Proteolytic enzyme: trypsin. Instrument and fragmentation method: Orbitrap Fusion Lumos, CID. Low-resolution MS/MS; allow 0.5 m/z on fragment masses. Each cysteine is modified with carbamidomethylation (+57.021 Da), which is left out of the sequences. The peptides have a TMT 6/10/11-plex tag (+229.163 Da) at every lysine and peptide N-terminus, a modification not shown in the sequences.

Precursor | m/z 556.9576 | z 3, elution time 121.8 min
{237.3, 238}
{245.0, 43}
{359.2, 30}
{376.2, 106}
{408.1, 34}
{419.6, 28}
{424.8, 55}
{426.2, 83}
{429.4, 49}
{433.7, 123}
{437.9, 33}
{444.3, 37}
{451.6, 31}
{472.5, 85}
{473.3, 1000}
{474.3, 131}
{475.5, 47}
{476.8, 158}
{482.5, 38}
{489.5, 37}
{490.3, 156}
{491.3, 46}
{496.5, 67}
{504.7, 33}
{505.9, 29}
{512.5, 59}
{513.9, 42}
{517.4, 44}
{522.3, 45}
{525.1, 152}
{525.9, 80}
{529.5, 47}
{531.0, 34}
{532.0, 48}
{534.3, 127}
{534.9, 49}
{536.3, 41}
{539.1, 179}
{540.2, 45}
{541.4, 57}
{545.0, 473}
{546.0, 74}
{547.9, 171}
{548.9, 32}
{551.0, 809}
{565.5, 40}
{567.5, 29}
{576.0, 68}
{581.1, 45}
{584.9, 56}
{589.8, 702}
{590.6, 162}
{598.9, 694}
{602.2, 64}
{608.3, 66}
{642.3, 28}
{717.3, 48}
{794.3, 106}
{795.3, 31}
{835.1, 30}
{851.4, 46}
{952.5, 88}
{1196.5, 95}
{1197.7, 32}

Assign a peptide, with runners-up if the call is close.
YTNWGTDEPK [99%]

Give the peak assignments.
[(237.3, "y2 2+"), (376.2, "y1"), (426.2, "b5 2+"), (473.3, "y2"), (474.3, "y2 13C"), (476.8, "b6 2+"), (534.3, "b7 2+"), (551.0, "parent-H2O 3+"), (589.8, "b8-H2O 2+"), (598.9, "b8 2+"), (608.3, "b3"), (717.3, "y4"), (794.3, "b4"), (795.3, "b4 13C"), (851.4, "b5"), (952.5, "b6"), (1196.5, "b8")]

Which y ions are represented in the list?
y1, y2 and y4.

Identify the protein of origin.
Macrophage mannose receptor 1 (Mrc1, D3ZD31), residues 1182 to 1191.

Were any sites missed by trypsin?
No.